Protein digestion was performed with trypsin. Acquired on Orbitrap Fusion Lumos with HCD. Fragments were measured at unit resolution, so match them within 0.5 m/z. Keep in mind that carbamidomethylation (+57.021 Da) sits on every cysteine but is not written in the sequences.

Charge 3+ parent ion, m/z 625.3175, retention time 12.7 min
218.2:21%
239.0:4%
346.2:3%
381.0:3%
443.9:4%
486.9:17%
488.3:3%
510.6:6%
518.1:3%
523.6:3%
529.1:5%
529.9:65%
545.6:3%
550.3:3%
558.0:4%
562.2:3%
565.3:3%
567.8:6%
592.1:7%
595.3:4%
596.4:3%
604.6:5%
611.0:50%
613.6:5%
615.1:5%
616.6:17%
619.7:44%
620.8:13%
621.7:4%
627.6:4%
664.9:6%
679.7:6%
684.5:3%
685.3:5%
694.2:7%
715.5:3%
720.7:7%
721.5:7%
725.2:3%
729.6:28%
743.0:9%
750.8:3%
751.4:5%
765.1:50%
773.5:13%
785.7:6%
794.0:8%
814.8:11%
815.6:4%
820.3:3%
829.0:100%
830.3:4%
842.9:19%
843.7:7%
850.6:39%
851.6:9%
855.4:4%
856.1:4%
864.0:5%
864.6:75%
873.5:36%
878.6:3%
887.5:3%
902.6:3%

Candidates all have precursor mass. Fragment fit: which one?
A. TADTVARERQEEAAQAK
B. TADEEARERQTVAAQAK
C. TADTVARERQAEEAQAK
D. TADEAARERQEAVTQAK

TADEEARERQTVAAQAK (B).

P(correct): 99%
Peak labels: 829.0 = b15²⁺ | 864.6 = b16²⁺ | 529.9 = b9²⁺ or y14³⁺ | 765.1 = b14²⁺ | 619.7 = precursor-H2O³⁺ | 729.6 = y13²⁺ or b13²⁺ | 218.2 = y2 | 486.9 = y9²⁺ or y13³⁺ | 773.5 = b7 | 794.0 = y14²⁺ | 664.9 = y12²⁺ | 488.3 = y5 | 346.2 = y3